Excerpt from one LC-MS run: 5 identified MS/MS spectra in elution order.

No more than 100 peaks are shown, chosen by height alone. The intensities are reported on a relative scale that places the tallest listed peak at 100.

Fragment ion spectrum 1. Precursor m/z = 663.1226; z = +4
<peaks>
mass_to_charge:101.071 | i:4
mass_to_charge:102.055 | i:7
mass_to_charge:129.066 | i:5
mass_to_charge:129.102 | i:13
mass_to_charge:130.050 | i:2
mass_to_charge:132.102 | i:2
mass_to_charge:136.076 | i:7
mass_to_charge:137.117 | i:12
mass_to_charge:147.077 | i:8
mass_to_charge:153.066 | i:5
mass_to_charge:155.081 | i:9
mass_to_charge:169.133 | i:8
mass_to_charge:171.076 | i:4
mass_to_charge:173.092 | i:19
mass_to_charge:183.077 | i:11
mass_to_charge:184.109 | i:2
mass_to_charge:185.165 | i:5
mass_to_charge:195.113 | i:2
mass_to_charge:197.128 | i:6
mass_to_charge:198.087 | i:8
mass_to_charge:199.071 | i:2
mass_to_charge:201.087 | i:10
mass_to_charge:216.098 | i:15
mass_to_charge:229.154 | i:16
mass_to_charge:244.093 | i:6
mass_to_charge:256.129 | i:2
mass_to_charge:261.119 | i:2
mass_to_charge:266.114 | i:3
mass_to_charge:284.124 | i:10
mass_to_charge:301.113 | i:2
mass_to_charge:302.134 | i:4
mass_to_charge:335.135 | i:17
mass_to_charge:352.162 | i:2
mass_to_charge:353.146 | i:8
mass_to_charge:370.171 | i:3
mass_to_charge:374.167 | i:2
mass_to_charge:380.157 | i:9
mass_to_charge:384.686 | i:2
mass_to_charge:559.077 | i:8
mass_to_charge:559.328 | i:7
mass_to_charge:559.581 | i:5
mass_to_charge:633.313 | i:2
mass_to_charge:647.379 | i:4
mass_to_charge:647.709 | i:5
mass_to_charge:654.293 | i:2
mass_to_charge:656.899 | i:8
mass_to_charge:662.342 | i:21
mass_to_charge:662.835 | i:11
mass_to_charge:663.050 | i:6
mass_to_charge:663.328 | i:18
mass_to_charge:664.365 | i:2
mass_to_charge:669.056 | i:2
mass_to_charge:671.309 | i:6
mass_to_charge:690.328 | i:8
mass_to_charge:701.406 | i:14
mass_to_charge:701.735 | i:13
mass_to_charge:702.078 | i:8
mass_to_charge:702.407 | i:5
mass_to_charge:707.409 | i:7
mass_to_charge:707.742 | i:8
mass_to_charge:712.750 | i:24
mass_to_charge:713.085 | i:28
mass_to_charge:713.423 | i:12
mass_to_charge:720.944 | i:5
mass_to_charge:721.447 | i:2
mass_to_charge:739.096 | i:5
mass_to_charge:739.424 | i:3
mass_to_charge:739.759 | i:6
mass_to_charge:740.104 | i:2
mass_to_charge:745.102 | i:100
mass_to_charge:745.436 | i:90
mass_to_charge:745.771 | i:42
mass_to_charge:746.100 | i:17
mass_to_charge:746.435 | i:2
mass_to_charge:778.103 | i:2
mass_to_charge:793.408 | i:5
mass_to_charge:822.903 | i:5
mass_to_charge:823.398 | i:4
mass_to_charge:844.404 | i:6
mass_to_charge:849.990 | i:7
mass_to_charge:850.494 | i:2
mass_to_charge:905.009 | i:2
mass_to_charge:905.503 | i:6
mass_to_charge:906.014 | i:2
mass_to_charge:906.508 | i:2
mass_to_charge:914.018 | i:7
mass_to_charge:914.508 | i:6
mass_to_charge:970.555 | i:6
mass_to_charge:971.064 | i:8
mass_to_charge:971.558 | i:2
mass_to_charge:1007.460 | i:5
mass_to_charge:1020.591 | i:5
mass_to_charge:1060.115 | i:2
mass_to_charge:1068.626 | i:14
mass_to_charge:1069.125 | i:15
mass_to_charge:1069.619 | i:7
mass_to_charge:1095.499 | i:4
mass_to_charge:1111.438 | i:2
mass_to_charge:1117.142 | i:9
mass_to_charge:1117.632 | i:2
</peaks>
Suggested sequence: EATNPPVIQEEKPKKKKKAQEDL picked at isotope +1 90%
Bonds covered: 10 of 22
Neutral mass: 2648.461 Da (M+1 peak)
Order not shown by the fragments: E1-A2, P6-V7, P13-D22
Assigned peaks: 101.071 immonium Q; 102.055 a1; 132.102 y1; 169.133 internal PV-28; 173.092 a2; 183.077 b2-18; 195.113 internal PP; 197.128 internal PV; 198.087 internal TN-18; 201.087 b2; 216.098 internal TN; 284.124 b3-18; 302.134 b3; 647.379 y16^3+; 647.709 y16^3+ M+1; 656.899 y11^2+; 664.365 internal PPVIQE; 712.750 y18^3+; 713.085 y18^3+ M+1; 713.423 y18^3+ M+2; 720.944 y12^2+; 721.447 y12^2+ M+1; 745.102 y19^3+; 745.436 y19^3+ M+1; 745.771 y19^3+ M+2; 746.100 y19^3+ M+3; 849.990 y14^2+; 850.494 y14^2+ M+1; 905.009 y15-18^2+; 905.503 y15-17^2+; 914.018 y15^2+; 970.555 y16^2+; 971.064 y16^2+ M+1; 971.558 y16^2+ M+2; 1060.115 y18-17^2+; 1068.626 y18^2+; 1069.125 y18^2+ M+1; 1069.619 y18^2+ M+2; 1117.142 y19^2+

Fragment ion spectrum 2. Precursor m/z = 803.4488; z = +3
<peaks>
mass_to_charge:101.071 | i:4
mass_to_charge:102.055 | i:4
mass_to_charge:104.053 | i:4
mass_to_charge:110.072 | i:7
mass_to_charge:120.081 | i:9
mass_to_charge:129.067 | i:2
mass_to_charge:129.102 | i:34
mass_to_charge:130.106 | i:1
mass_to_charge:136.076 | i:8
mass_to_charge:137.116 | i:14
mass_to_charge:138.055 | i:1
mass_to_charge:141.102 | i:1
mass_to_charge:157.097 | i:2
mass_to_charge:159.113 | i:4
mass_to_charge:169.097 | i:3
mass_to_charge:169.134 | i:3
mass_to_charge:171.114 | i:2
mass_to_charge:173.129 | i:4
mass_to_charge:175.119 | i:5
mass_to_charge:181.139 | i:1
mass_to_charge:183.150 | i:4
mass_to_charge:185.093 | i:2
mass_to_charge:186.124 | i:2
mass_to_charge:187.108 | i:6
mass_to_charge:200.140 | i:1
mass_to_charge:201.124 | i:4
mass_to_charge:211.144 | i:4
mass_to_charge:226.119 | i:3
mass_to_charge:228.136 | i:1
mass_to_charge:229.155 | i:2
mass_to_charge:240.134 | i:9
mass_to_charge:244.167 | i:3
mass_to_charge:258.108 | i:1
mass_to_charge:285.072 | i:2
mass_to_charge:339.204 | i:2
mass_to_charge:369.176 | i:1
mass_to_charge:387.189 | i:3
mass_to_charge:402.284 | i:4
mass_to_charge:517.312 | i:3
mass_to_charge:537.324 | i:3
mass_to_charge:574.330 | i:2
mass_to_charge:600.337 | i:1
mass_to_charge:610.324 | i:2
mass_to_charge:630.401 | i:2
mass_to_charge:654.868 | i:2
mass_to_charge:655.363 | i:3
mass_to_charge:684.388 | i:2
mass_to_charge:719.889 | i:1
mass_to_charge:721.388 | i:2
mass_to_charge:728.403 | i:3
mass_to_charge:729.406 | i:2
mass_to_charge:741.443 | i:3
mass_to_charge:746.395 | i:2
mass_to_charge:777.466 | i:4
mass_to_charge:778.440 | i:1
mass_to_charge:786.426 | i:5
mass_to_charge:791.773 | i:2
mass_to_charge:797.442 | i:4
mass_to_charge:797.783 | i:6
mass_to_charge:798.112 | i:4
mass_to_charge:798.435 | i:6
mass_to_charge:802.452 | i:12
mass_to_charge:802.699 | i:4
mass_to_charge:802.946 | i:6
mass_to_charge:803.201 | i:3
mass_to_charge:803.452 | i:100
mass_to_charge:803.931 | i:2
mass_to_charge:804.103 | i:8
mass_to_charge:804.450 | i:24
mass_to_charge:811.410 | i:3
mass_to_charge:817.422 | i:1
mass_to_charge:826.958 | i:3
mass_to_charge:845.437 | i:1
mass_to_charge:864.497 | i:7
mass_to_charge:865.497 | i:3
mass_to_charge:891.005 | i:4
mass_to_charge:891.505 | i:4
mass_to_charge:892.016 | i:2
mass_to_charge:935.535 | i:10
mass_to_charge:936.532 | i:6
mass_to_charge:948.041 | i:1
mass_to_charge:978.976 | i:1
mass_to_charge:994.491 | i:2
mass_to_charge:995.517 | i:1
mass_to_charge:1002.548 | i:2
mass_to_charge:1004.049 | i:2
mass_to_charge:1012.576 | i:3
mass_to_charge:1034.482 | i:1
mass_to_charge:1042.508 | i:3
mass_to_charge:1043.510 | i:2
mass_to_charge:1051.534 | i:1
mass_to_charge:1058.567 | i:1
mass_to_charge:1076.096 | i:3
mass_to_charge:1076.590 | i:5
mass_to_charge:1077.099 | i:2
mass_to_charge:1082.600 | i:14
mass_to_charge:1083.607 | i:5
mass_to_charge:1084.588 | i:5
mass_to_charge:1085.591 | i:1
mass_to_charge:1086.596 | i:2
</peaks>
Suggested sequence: EKEQIKTLNNKFASFIDKVR 99%
Bonds covered: 14 of 19
Neutral mass: 2407.325 Da
Order not shown by the fragments: E1-K2, Q4-I5, T7-L8, N10-K11, K18-V19
Assigned peaks: 101.071 immonium Q; 102.055 a1; 120.081 immonium F; 175.119 y1; 185.093 b3-18^2+; 240.134 b2-18; 369.176 b3-18; 387.189 b3; 402.284 y3; 517.312 y4; 610.324 b5-18; 630.401 y5; 654.868 b11-18^2+; 655.363 b11-17^2+; 719.889 y12^2+; 728.403 b12-18^2+; 777.466 y6; 797.442 precursor-18^3+; 797.783 precursor-17^3+; 798.112 precursor-17^3+ M+1; 803.452 precursor^3+; 826.958 y14^2+; 864.497 y7; 865.497 y7 M+1; 891.005 y15^2+; 891.505 y15^2+ M+1; 935.535 y8; 936.532 y8 M+1; 995.517 b17-17^2+; 1004.049 b17^2+; 1076.096 y18^2+; 1076.590 y18^2+ M+1; 1077.099 y18^2+ M+2; 1082.600 y9; 1083.607 y9 M+1; 1084.588 b9; 1085.591 b9 M+1; 1086.596 b9 M+2

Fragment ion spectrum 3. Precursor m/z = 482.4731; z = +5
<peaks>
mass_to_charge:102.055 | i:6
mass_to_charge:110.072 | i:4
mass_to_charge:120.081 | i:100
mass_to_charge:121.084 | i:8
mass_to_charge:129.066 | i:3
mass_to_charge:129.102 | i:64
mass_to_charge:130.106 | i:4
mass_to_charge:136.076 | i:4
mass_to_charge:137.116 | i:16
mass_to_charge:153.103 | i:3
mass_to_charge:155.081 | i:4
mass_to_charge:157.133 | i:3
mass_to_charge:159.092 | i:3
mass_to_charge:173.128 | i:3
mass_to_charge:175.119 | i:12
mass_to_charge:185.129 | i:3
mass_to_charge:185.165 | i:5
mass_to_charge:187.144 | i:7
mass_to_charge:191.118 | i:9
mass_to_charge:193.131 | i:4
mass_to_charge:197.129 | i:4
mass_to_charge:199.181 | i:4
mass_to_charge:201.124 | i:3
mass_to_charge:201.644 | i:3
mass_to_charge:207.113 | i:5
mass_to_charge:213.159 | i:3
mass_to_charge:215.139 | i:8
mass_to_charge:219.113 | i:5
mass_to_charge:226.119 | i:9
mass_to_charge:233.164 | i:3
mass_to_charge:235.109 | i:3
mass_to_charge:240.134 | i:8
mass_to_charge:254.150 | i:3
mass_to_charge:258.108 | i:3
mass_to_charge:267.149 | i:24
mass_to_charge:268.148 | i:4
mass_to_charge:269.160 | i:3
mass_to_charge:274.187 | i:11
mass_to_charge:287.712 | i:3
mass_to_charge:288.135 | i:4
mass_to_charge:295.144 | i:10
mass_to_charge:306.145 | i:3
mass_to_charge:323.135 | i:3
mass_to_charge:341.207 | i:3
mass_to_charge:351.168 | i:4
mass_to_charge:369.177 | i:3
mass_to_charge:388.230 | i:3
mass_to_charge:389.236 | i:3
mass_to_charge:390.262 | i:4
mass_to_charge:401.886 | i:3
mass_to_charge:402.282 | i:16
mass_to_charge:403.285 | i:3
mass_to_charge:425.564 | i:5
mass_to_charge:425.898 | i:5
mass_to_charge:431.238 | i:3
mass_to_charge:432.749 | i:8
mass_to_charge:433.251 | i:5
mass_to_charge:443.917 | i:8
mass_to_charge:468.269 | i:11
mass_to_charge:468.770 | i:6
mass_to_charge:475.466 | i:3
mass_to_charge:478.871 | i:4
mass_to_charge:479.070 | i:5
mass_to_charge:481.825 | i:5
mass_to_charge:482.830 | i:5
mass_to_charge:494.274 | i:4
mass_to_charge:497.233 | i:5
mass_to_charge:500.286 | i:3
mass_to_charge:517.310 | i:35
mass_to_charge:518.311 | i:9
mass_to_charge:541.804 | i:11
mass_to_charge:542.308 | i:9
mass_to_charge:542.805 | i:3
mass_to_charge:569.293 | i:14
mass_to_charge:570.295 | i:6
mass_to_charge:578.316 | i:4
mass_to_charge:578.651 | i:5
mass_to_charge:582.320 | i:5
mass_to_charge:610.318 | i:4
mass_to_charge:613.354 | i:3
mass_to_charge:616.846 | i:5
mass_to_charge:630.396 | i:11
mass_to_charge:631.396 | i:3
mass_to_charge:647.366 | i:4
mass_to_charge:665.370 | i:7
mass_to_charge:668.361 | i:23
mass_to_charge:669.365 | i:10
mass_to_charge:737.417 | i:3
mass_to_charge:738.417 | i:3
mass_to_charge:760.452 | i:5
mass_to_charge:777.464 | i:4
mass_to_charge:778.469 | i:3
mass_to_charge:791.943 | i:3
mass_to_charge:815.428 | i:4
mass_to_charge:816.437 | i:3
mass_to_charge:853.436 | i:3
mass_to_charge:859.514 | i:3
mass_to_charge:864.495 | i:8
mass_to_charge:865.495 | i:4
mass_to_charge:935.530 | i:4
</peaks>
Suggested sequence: EKEQIKTLNNKFASFIDKVR 90%
Bonds covered: 9 of 19
Neutral mass: 2407.329 Da
Order not shown by the fragments: E1-K11
Assigned peaks: 102.055 a1; 120.081 immonium F; 121.084 immonium F M+1; 175.119 y1; 187.144 internal TL-28; 191.118 internal FA-28; 193.131 y3-17^2+; 197.129 internal TL-18; 201.644 y3^2+; 207.113 internal SF-28; 215.139 internal TL; 219.113 internal FA; 235.109 internal SF; 240.134 b2-18; 258.108 internal EQ; 274.187 y2; 288.135 internal FAS-18; 306.145 internal FAS; 369.177 b3-18; 389.236 y6^2+; 402.282 y3; 403.285 y3 M+1; 432.749 y7^2+; 433.251 y7^2+ M+1; 468.269 y8^2+; 468.770 y8^2+ M+1; 478.871 precursor-18^5+; 479.070 precursor-17^5+; 497.233 b4-18; 500.286 y4-17; 517.310 y4; 518.311 y4 M+1; 541.804 y9^2+; 542.308 y9^2+ M+1; 542.805 y9^2+ M+2; 610.318 b5-18; 630.396 y5; 631.396 y5 M+1; 737.417 b12^2+; 738.417 b6-18; 777.464 y6; 778.469 y6 M+1; 864.495 y7; 865.495 y7 M+1; 935.530 y8

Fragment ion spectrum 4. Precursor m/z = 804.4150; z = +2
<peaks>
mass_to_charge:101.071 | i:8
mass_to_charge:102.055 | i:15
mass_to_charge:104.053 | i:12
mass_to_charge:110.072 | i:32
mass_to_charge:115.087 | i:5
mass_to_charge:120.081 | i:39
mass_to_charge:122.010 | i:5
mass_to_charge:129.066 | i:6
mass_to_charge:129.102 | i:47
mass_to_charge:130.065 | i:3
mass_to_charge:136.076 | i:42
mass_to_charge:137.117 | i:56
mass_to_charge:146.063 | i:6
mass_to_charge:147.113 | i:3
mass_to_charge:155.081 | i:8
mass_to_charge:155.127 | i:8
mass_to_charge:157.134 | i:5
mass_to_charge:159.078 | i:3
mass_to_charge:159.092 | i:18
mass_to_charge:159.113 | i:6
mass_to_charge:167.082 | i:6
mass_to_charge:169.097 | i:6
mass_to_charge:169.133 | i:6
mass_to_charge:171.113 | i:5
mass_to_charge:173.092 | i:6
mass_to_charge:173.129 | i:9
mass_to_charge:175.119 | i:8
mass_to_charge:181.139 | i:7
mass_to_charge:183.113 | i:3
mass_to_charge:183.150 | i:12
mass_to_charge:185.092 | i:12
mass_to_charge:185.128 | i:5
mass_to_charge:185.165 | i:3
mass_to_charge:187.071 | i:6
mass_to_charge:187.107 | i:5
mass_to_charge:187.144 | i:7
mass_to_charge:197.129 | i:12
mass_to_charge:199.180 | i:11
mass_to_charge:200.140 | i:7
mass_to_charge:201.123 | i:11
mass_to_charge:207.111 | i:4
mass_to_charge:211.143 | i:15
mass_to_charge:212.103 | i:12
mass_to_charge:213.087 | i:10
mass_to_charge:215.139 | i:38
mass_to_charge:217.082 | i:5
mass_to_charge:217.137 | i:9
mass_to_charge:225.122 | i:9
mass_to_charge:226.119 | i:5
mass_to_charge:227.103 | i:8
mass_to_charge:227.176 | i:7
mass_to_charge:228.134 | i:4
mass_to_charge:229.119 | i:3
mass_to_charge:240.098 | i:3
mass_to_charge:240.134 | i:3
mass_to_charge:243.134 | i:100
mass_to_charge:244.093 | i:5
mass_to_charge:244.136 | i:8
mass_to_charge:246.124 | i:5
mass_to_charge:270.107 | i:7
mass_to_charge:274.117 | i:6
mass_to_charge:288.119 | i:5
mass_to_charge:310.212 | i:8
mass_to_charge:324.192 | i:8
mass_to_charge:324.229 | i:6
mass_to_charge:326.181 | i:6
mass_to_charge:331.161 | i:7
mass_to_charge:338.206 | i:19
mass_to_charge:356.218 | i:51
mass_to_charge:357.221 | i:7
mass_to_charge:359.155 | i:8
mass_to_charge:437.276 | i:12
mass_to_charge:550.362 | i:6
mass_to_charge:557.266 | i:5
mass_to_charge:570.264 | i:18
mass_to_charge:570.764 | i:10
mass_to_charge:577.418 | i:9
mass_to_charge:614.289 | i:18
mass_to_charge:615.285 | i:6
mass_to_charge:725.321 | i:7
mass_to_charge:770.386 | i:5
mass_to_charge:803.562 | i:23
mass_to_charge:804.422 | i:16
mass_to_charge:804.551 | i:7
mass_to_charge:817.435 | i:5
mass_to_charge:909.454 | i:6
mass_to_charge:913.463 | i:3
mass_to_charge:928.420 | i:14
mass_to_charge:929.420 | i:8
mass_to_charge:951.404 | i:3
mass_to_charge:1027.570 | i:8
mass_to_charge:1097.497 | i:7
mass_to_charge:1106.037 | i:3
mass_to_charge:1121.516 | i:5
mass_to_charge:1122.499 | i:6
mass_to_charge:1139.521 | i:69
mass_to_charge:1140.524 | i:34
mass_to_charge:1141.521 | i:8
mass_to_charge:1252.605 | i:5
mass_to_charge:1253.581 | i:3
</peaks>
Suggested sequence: ELLLPNWQGSGSHGL 99%
Bonds covered: 7 of 14
Neutral mass: 1606.815 Da
Order not shown by the fragments: E1-L2, P5-N6, W7-Q8, S10-S12, H13-L15
Assigned peaks: 101.071 immonium Q; 102.055 a1; 110.072 immonium H; 159.092 immonium W; 171.113 y2-18; 215.139 a2; 225.122 b2-18; 243.134 b2; 244.136 b2 M+1; 324.229 internal LLP; 326.181 y3; 338.206 b3-18; 356.218 b3; 357.221 b3 M+1; 557.266 y6; 570.264 y11^2+; 570.764 y11^2+ M+1; 614.289 y7; 725.321 y8-17; 928.420 y9; 929.420 y9 M+1; 1121.516 y11-18; 1122.499 y11-17; 1139.521 y11; 1140.524 y11 M+1; 1141.521 y11 M+2; 1252.605 y12

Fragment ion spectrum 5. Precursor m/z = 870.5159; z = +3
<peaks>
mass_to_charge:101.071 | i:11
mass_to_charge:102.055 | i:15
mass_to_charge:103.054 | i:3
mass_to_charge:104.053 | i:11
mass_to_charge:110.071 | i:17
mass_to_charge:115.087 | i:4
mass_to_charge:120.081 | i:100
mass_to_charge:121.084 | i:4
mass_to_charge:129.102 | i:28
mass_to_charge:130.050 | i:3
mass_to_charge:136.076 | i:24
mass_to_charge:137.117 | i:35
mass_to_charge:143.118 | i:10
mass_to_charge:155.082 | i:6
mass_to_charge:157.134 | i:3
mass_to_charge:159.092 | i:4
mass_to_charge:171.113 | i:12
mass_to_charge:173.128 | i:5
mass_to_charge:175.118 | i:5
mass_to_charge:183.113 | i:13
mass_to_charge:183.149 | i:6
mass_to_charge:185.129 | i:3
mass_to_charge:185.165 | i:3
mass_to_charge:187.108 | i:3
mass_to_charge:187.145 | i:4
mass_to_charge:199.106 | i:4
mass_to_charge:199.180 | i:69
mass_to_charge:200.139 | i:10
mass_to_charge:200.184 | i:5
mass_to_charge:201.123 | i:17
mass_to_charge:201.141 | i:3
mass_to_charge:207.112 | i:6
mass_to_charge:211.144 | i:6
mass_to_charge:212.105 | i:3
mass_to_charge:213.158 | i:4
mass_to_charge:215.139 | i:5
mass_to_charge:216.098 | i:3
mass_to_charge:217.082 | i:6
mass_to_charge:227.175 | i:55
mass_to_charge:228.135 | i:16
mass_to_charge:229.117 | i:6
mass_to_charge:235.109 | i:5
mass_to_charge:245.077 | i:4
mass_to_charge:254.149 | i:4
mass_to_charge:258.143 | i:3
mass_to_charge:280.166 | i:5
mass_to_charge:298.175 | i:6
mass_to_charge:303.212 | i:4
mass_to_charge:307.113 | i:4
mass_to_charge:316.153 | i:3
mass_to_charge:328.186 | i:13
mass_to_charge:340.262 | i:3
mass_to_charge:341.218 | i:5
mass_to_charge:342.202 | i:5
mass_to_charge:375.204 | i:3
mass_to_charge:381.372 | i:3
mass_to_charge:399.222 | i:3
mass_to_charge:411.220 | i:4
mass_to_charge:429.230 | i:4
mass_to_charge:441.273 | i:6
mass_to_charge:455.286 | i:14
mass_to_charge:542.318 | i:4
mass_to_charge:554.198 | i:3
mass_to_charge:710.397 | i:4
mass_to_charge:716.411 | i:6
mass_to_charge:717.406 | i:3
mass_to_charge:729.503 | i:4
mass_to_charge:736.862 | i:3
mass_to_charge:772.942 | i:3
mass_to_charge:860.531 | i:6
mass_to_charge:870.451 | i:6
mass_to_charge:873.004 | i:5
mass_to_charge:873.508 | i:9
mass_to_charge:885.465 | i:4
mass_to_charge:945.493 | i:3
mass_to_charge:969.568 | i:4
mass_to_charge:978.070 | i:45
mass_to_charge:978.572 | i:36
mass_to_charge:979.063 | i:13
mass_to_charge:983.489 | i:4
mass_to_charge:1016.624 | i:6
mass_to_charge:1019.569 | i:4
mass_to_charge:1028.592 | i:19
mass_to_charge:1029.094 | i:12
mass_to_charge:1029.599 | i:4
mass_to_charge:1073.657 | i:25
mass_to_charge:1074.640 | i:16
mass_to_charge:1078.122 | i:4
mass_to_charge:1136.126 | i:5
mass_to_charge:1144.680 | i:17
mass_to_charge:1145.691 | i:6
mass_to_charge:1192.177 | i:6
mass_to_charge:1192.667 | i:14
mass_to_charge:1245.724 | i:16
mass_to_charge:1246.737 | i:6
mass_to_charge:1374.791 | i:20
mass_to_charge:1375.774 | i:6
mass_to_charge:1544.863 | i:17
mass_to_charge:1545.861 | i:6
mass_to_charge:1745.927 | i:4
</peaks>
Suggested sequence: LLLDVTPLSLGIETAGGVMTVLIKR 99%
Bonds covered: 16 of 24
Neutral mass: 2608.526 Da
Order not shown by the fragments: P7-L8, S9-L10, G11-I12, G17-V18, T20-I23
Assigned peaks: 102.055 immonium E; 104.053 immonium M; 175.118 y1; 199.180 a2; 200.139 y3-17^2+; 200.184 a2 M+1; 227.175 b2; 258.143 internal SLG; 280.166 internal VTP-18; 298.175 internal VTP; 303.212 y2; 328.186 internal LDV; 340.262 b3; 342.202 internal LLD; 399.222 internal TPLS; 429.230 internal LDVT; 441.273 internal LLDV; 455.286 b4; 729.503 y6; 772.942 y15^2+; 860.531 y7; 873.004 y17^2+; 873.508 y17^2+ M+1; 969.568 y19-17^2+; 978.070 y19^2+; 978.572 y19^2+ M+1; 1016.624 y9; 1019.569 y20-18^2+; 1028.592 y20^2+; 1029.094 y20^2+ M+1; 1029.599 y20^2+ M+2; 1073.657 y10; 1078.122 y21^2+; 1144.680 y11; 1145.691 y11 M+1; 1192.177 y23^2+; 1245.724 y12; 1246.737 y12 M+1; 1374.791 y13; 1544.863 y15; 1545.861 y15 M+1

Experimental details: Organism(s): Homo sapiens. Conditions of this sample: strain: MCF-7; material: cell lysate; method: SILAC, Q Exactive; silac pair: MCF-7 vs MCF-7 control. How were the ions fragmented? By HCD.